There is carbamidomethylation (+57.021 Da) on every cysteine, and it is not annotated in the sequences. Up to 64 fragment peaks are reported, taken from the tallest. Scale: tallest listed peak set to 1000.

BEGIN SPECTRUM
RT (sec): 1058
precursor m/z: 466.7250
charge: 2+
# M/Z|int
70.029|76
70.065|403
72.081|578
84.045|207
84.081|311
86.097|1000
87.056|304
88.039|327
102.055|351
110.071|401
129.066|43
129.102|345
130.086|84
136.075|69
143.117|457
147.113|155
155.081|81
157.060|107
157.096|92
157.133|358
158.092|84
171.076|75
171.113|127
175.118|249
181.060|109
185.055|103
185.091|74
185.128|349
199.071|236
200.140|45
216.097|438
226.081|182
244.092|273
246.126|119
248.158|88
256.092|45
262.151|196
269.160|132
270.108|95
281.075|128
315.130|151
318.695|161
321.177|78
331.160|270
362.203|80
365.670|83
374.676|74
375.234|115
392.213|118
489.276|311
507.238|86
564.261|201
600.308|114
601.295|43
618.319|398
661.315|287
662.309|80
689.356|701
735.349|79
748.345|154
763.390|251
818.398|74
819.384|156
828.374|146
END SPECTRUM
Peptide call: NEAENISR
Confidence in the match: very strong, 99%
Modifications: none
Molecular formula: C36H61N13O16
Share of listed intensity explained: 40%
Cleavages seen: 7 of 7
Precursor neutral mass: 931.435 Da
Identified fragments:
ion	m/z
Imm-L/I	86.097
y6	689.356
a2	216.097
y5	618.319
Imm-E	102.055
y4	489.276
a1	87.056
b2	244.092
y1	175.118
Imm-E-18	84.045
y2	262.151
b2-18	226.081
b3	315.130
y3	375.234
y5-18	600.308
y1-17	158.092
y7	818.398
y5-17	601.295
Probable second peptide in the scan: LASPGDASSK (2+, m/z 466.74): y1 147.113, b2 185.128, y3 321.177, y4 392.213, y5 507.238, y6 564.261, y7 661.315, y8 748.345, y9 819.384

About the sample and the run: Species: Mytilus edulis. Recorded for this sample: material: digestive gland mitochondria; extract: phosphoprotein enrichment; treatment: normoxic control. Proteins were digested with trypsin. Run on Q Exactive.